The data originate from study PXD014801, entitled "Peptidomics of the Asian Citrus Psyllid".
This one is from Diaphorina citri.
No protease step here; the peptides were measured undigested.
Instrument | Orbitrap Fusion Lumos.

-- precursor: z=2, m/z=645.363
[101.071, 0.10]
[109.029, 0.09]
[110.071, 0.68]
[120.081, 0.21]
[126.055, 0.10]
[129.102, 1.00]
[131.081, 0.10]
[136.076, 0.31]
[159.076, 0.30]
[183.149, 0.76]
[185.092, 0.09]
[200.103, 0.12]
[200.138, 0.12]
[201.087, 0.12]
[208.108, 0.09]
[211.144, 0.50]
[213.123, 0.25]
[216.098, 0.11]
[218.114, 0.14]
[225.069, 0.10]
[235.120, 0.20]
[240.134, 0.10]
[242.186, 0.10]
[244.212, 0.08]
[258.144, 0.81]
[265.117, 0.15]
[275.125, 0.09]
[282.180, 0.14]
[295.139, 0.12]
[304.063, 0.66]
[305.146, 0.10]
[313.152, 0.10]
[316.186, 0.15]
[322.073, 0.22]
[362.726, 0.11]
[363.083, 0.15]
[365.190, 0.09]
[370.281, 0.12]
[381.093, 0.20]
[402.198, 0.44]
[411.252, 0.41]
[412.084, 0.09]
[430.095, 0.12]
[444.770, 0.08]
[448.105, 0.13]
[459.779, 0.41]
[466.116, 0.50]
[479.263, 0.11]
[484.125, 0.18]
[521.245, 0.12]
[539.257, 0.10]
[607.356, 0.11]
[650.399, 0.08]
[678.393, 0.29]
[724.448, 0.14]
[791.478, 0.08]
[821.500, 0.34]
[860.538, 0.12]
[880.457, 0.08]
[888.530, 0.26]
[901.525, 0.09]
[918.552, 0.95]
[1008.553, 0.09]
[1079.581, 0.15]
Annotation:
101.071,immonium Q
110.071,immonium H
183.149,a2
200.103,y2-H2O
201.087,y2-NH3
211.144,b2
218.114,y2
282.180,b3
295.139,int. PSQ-H2O
305.146,y3
313.152,int. PSQ
402.198,y4
444.770,b8(2+)
479.263,int. DLLH
521.245,y5-H2O
539.257,y5
860.538,a8
880.457,y8
888.530,b8
1008.553,y9
1079.581,y10
Sequence: PLAKDLLHPSQA [very strong]
PTMs: none
Explained intensity: 31%
Bond coverage: 7 of 11
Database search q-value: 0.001
From protein: 40S ribosomal protein S27 (LOC103510550, Q0PXY2)
Order not fixed by the main ion series: P1-L2, D5-L7, Q11-A12